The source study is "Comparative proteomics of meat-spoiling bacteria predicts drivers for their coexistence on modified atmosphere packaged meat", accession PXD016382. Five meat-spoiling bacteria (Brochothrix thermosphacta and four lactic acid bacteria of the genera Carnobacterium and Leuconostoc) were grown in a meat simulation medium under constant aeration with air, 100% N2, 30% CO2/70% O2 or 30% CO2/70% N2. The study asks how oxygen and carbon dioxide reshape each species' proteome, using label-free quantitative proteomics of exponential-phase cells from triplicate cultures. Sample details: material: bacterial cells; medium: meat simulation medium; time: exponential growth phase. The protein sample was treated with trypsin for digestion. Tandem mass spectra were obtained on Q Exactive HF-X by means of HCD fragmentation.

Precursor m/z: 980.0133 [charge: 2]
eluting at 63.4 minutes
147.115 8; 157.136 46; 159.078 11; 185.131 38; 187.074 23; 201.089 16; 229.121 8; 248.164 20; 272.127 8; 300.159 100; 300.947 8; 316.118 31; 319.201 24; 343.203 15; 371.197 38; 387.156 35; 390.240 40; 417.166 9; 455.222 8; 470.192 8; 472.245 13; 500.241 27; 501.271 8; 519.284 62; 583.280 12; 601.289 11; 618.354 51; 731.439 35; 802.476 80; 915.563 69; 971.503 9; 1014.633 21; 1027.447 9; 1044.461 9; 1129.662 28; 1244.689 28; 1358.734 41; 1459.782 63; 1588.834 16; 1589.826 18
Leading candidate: ALDAETNDDVIALVEAATK (0.99)
Modifications: none
Theoretical neutral mass: 1957.9844 Da
Backbone bonds with an ion: 17 of 18
Species: Leuconostoc gasicomitatum
Neutral mass: 1958.012 Da
Stretches of unproven order: A1-L2
Fragment annotation: 147.115 y1, 157.136 a2, 159.078 int(DA-CO), 185.131 b2, 187.074 int(DA), 201.089 int(AE), 229.121 int(LD), 248.164 y2, 272.127 int(EAA), 300.159 b3, 316.118 int(DAE), 319.201 y3, 343.203 a4, 371.197 b4, 390.240 y4, 417.166 int(DAET), 472.245 a5, 500.241 b5, 501.271 y5-H2O, 519.284 y5, 583.280 b6-H2O, 601.289 b6, 618.354 y6, 731.439 y7, 802.476 y8, 915.563 y9, 971.503 precursor-NH3++, 1014.633 y10, 1044.461 b10, 1129.662 y11, 1244.689 y12, 1358.734 y13, 1459.782 y14, 1588.834 y15, 1589.826 y15 iso1